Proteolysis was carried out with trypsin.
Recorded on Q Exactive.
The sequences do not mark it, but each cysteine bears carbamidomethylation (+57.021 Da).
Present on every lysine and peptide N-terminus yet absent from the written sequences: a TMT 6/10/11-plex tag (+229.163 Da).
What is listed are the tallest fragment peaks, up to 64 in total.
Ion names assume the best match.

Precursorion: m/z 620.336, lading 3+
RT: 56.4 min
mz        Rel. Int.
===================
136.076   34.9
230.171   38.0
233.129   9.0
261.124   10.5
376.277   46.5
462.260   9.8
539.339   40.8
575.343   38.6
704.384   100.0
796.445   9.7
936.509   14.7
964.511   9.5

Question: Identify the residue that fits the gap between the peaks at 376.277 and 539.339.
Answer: The match is tyrosine (Y): gap 163.062, residue mass 163.063.

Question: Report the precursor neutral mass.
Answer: Result 1857.986 Da; calc: (m/z − 1.00728) × 3.

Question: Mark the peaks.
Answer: [(376.28, "y1 +K"), (539.34, "y2 +Y"), (796.45, "y4 +QE"), (462.26, "b2 +TM"), (575.34, "b3 +L"), (704.38, "b4 +E"), (964.51, "b6 +PY"), (936.51, "a6"), (233.13, "internal PY-CO"), (261.12, "internal PY"), (136.08, "Imm-Y"), (230.17, "whole tag")]

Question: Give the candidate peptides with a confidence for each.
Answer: TMLEPYVQEYK (confidence 99%)

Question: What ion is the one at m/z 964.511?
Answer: The peak at m/z 964.511 belongs to b6, i.e. the first 6 residues (TMLEPY), charge 1+.

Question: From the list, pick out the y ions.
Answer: y1, y2 and y4.